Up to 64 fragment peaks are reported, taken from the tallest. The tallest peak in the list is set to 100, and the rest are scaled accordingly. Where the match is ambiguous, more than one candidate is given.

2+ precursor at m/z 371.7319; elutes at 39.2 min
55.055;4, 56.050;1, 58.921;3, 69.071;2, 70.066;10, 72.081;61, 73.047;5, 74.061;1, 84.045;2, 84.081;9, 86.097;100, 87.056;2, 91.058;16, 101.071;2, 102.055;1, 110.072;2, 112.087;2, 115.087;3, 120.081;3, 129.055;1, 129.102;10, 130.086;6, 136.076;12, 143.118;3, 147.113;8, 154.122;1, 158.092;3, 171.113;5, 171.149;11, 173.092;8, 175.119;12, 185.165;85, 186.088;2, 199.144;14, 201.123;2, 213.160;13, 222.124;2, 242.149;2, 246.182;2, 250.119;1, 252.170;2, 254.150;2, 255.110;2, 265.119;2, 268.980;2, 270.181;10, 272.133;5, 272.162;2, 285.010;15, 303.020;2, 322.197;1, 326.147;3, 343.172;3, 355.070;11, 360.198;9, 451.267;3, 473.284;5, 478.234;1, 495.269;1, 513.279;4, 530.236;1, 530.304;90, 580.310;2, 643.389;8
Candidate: VIGLANR
Probability: 99%
PTMs: none; Elemental formula: C32H59N11O9; Monoisotopic mass: 741.4497 Da; Explained intensity: 69%; Bonds covered: 5 of 6; Species: Segatella baroniae
Matched peaks: [(86.097, "imm. L/I"), (530.304, "y5"), (185.165, "a2"), (72.081, "imm. V"), (213.160, "b2"), (175.119, "y1"), (270.181, "b3"), (360.198, "y3"), (643.389, "y6"), (272.133, "y2-NH3"), (473.284, "y4"), (171.113, "int(IG)"), (513.279, "y5-NH3"), (158.092, "y1-NH3"), (343.172, "y3-NH3"), (143.118, "int(IG-CO)"), (252.170, "b3-H2O"), (242.149, "int(GLA)"), (112.087, "imm. R-NH3"), (186.088, "int(AN)"), (87.056, "imm. N"), (322.197, "y6++")]

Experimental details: The analysed material came from Segatella baroniae B14. Sample details: strain: B14; material: cells; medium: M2-B. Digestion was done with trypsin. Fragmentation was carried out by HCD, with Q Exactive HF as the instrument.